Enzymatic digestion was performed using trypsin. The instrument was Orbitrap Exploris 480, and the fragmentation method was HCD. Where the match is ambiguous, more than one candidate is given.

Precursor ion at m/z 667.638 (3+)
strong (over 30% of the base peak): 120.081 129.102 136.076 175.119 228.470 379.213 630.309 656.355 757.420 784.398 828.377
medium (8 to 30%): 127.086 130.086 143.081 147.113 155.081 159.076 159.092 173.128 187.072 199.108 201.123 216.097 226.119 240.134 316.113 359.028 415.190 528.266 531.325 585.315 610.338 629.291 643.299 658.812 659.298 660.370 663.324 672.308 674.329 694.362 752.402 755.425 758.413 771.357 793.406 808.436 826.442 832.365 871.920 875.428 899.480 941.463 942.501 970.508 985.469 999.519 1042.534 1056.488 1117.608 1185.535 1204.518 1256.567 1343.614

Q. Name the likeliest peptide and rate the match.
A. AATGEEVSAEDLGGADLHCR
How sure: 99%

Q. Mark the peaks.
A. b2 = 143.081, y1 = 175.119, b3-H2O = 226.119, int. GEE = 316.113, y3 = 415.190, y4 = 528.266, y5 = 643.299, y13++ = 672.308, y7 = 771.357, y8 = 828.377, y9 = 941.463, y10 = 1056.488, y11 = 1185.535, y12 = 1256.567, y13 = 1343.614

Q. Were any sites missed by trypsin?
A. Count: 0.